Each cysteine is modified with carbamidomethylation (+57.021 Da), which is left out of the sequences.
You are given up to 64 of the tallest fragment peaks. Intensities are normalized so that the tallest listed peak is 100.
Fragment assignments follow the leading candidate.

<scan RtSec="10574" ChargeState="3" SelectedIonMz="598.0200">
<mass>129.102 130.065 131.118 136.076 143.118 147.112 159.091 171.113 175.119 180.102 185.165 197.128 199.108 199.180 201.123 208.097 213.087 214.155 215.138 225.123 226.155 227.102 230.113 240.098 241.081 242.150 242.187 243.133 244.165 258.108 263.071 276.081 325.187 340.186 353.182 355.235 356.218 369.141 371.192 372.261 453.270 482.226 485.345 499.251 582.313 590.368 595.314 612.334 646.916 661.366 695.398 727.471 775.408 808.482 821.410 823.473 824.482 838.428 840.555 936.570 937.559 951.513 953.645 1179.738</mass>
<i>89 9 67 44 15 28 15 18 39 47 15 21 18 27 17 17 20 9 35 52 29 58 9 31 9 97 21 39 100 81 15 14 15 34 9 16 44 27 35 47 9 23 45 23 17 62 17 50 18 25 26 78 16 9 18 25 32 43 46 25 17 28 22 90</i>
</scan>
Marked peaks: 147.112 (y1); 244.165 (y2); 372.261 (y3); 485.345 (y4); 727.471 (y6); 840.555 (y7); 953.645 (y8); 1179.738 (y10); 590.368 (y10(2+)); 646.916 (y11(2+)); 242.150 (b2); 371.192 (b3); 499.251 (b4); 612.334 (b5); 838.428 (b7); 951.513 (b8); 129.102 (y1-18); 226.155 (y2-18); 355.235 (y3-17); 225.123 (b2-17); 353.182 (b3-18); 482.226 (b4-17); 595.314 (b5-17); 821.410 (b7-17); 214.155 (a2); 199.108 (internal PE-28); 215.138 (internal EL-28); 227.102 (internal PE); 230.113 (internal QE-28); 240.098 (internal QE-18); 242.187 (internal IK); 243.133 (internal EL); 258.108 (internal QE); 340.186 (internal LPE); 356.218 (internal ELL); 453.270 (internal LPEL); 582.313 (internal PELLE); 695.398 (internal PELLEI)
Call: LQEQLPELLEIIKPK with an M+1 precursor - 90%
Modifications: none
Chemical formula: C83H143N19O24
Calculated mass: 1790.0553 Da
Explained intensity: 71%
Organism: Homo sapiens
Stretches of unproven order: L1-Q2, P6-E7, E10-I11

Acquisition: Source species: Homo sapiens. Recorded for this sample: material: cultured cells; medium: RPMI 1640 with 10% fetal calf serum. Protease for the digest: trypsin. Fragmentation: HCD.